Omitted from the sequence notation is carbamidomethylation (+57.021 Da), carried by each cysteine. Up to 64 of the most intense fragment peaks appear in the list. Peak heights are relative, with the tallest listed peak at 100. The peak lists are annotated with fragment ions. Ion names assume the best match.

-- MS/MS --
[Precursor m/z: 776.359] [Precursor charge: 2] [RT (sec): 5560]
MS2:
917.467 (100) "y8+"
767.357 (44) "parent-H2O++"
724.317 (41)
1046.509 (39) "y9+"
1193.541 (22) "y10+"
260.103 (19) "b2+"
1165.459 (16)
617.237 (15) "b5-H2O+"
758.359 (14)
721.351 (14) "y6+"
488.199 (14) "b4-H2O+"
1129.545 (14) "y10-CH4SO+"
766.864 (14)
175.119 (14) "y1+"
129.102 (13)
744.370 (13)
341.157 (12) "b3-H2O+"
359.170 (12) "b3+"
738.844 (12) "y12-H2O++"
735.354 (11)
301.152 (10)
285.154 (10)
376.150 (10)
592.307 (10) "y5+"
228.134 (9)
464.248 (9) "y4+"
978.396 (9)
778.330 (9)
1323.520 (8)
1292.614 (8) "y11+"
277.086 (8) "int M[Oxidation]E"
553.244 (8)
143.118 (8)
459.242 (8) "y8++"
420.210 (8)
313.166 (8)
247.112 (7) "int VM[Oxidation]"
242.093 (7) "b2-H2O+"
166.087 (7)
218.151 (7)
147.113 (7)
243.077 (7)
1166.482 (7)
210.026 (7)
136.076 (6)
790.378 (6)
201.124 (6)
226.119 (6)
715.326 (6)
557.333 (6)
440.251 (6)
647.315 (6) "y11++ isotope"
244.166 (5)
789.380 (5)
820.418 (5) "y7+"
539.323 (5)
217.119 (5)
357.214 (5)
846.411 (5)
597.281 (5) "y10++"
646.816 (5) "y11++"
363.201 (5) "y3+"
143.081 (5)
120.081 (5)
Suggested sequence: GW[Oxidation]VM[Oxidation]EPVEQTTSR - 75%

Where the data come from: The sample: organism: Synechococcus; treatment: cyanophage infection. Protease for the digest: trypsin. The spectra come from Q Exactive, and fragmentation was by HCD.